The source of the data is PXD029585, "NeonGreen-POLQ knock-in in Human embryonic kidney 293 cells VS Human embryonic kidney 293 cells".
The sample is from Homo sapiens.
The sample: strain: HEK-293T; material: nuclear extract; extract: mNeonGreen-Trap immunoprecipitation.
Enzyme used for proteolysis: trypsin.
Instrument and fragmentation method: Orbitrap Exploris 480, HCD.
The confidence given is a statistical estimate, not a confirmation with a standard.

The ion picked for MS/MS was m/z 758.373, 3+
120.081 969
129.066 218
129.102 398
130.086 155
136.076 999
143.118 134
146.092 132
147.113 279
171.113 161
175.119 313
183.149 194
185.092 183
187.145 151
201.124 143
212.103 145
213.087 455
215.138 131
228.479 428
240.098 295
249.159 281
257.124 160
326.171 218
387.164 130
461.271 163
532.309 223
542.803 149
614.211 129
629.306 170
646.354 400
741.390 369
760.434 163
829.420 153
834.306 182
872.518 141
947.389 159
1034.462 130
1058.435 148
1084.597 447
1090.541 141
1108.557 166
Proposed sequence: QQFEGYGLEIPDILNASNLK with an aluminium ion in place of three protons (+23.958 Da) (unlocalised)
Posterior probability: 90%
Close rivals: none
Peak annotations:
imm. F	120.081
y1-H2O	129.102
y1-NH3	130.086
imm. Y	136.076
internal GL-CO	143.118
y1	147.113
internal GL	171.113
internal PD-CO	185.092
internal PD	213.087
b2-NH3	240.098
b2	257.124
internal IPD	326.171
b3-NH3	387.164
y4	461.271
y5	532.309
y10 2+	542.803
b5	614.211
y6	646.354
b7	834.306
y8	872.518
b8	947.389
y10	1084.597